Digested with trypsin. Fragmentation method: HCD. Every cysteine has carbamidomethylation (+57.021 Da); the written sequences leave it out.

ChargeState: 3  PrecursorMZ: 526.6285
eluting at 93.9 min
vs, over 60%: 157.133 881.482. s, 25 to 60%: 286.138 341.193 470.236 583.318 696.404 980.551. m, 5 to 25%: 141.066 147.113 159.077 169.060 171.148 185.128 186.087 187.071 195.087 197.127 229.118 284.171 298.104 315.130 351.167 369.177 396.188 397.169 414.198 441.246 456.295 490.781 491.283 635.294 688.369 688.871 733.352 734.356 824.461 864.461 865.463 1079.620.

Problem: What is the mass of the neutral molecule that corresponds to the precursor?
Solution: Take the m/z, subtract 1.00728, multiply what remains by 3, and you get 1576.864 Da.

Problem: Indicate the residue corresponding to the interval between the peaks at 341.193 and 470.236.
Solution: Gap of 129.043 observed, consistent with residue mass 129.043 for glutamate (E).

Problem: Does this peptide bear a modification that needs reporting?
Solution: The answer is no.

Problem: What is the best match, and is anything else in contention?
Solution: ALQGEVVGQILEGHK
Certainty: 0.99
Competing matches: n/a

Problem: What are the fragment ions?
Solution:
m/z 157.133: a2
m/z 881.482: y8
m/z 583.318: y5
m/z 980.551: y9
m/z 696.404: y6
m/z 286.138: internal GEV
m/z 341.193: y3
m/z 470.236: y4
m/z 185.128: b2
m/z 187.071: internal GE
m/z 315.130: internal QGE
m/z 688.871: y13-H2O++ 13C
m/z 186.087: internal QG
m/z 147.113: y1
m/z 688.369: y13-H2O++
m/z 491.283: y9++ 13C
m/z 441.246: y8++
m/z 490.781: y9++
m/z 414.198: internal QGEV
m/z 1079.620: y10
m/z 169.060: internal GE-H2O
m/z 865.463: b9-H2O 13C
m/z 195.087: internal GH
m/z 824.461: y7
m/z 159.077: internal GE-CO
m/z 284.171: y2
m/z 864.461: b9-H2O
m/z 229.118: internal EV

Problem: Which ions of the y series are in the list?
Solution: y1, y2, y3, y4, y5, y6, y7, y8, y9 and y10.

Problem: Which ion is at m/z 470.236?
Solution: m/z 470.236: y4, the last 4 residues (EGHK), charge 1+.

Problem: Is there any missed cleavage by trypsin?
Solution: None were missed.

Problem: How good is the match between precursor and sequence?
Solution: The expected m/z is 526.6264, making the error +4.0 ppm.